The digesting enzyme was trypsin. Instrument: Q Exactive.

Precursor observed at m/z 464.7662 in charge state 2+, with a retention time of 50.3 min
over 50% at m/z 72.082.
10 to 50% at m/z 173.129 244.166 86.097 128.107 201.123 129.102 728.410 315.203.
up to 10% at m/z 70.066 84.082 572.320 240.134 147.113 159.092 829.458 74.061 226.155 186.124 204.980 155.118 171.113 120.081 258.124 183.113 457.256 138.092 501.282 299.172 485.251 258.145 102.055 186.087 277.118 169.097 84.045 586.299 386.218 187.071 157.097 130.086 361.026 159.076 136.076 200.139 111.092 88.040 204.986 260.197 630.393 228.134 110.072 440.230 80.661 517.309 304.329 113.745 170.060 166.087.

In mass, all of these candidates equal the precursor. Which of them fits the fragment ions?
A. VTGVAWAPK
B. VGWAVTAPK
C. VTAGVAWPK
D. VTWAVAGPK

VTGVAWAPK, option A. Count the b and y ions that match: 9 for A, 5 for B, 6 for C and 5 for D.

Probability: 0.99
Marked peaks: imm V at 72.082, a2 at 173.129, y2 at 244.166, b2 at 201.123, y1-H2O at 129.102, y7 at 728.410, y3 at 315.203, imm P at 70.066, imm K-NH3 at 84.082, y5 at 572.320, b3-H2O at 240.134, y1 at 147.113, imm W at 159.092, y8 at 829.458, imm T at 74.061, y2-H2O at 226.155, internal VA at 171.113, internal AW at 258.124, b2-H2O at 183.113, y4 at 501.282, b3 at 258.145, internal AP at 169.097, internal GV at 157.097, y1-NH3 at 130.086, internal TG at 159.076, internal GVA at 228.134